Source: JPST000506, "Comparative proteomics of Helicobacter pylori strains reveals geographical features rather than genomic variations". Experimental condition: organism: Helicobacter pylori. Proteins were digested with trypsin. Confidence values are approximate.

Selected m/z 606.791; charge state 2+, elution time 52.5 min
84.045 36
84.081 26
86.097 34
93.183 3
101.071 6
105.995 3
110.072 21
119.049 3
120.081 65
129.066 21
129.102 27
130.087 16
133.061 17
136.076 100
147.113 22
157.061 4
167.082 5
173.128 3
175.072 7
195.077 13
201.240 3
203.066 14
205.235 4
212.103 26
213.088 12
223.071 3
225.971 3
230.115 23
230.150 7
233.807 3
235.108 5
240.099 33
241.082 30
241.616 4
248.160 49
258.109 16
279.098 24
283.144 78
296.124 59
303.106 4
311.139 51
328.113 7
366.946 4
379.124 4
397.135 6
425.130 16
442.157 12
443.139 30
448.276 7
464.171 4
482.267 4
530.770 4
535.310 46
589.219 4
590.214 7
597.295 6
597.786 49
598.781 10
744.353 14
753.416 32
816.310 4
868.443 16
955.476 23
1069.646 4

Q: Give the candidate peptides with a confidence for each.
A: QESDFASSITK
Probability: 99%
Lower-ranked matches: none in contention

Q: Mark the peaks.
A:
| m/z | ion |
|---|---|
| 147.113 | y1 |
| 248.160 | y2 |
| 448.276 | y4 |
| 535.310 | y5 |
| 753.416 | y7 |
| 868.443 | y8 |
| 955.476 | y9 |
| 258.109 | b2 |
| 129.102 | y1-H2O |
| 130.087 | y1-NH3 |
| 230.150 | y2-H2O |
| 240.099 | b2-H2O |
| 241.082 | b2-NH3 |
| 328.113 | b3-NH3 |
| 442.157 | b4-H2O |
| 443.139 | b4-NH3 |
| 590.214 | b5-NH3 |
| 101.071 | a1 |
| 230.115 | a2 |
| 597.786 | precursor-H2O²⁺ |
| 157.061 | int SS-H2O |
| 175.072 | int SS |
| 203.066 | int SD |
| 84.045 | E-H2O immonium |
| 84.081 | K-NH3 immonium |
| 86.097 | L/I immonium |
| 120.081 | F immonium |

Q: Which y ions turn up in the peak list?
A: y1, y2, y4, y5, y7, y8 and y9.

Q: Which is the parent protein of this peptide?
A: CusA/CzcA family heavy metal efflux RND transporter (C2842_04975, A0AAN1MWU2, Helicobacter pylori), residues 758 to 768; number of other genes with the same peptide: 35.

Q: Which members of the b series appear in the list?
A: b2.

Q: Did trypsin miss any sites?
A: Missed sites: 0.